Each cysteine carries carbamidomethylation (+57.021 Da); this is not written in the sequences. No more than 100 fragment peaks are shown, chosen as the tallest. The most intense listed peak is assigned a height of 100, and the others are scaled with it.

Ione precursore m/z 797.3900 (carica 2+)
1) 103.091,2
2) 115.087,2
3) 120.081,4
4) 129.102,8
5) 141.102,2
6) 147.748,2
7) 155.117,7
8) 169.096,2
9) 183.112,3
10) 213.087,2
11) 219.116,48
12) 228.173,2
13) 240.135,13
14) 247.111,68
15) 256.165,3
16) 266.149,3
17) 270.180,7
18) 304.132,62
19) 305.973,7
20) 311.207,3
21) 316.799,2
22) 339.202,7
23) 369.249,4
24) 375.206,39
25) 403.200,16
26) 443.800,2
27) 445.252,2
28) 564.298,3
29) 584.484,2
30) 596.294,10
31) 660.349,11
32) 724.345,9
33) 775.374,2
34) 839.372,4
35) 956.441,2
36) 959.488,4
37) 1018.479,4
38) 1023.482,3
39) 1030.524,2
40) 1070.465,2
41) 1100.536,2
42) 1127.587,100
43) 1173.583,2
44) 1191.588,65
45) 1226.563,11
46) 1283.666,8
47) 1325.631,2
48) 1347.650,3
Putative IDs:
1) M(ox)VGVPAALDMM(ox)LTGR: 45%
2) M(ox)VGVPAALDM(ox)MLTGR: 45%
Protein: Trifunctional enzyme subunit alpha, mitochondrial (HADHA, P40939); Species: Homo sapiens; Observed mass: 1592.765 Da
Peak annotations for the first candidate: int. PA-28 (141.10) | int. PA (169.10) | b2-64 (183.11) | a2 (219.12) | b3-64 (240.14) | b2 (247.11) | int. VGV (256.17) | b3 (304.13) | b4-64 (339.20) | a4 (375.21) | b4 (403.20) | y11-64^2 (564.30) | y11^2 (596.29) | y6-64 (660.35) | y6 (724.35) | y7-64 (775.37) | y7 (839.37) | y9-64 (959.49) | y9 (1023.48) | y10-64 (1030.52) | y11-64 (1127.59) | y11-18 (1173.58) | y11 (1191.59) | y13-64 (1283.67)
Looks chimeric with: IGVVVGNCFGFVGNR, 2+, precursor 797.91. Ions: b3 (270.18) | b4 (369.25) | y4 (445.25) | y8 (956.44) | y11 (1226.56) | y12 (1325.63)

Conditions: Taxon: Homo sapiens. Conditions of this sample: run type: fraction series; material: kidney cortex biopsy, pooled; fraction: gel slice 10. Enzyme: trypsin. Mass spectrometer used: Q Exactive HF.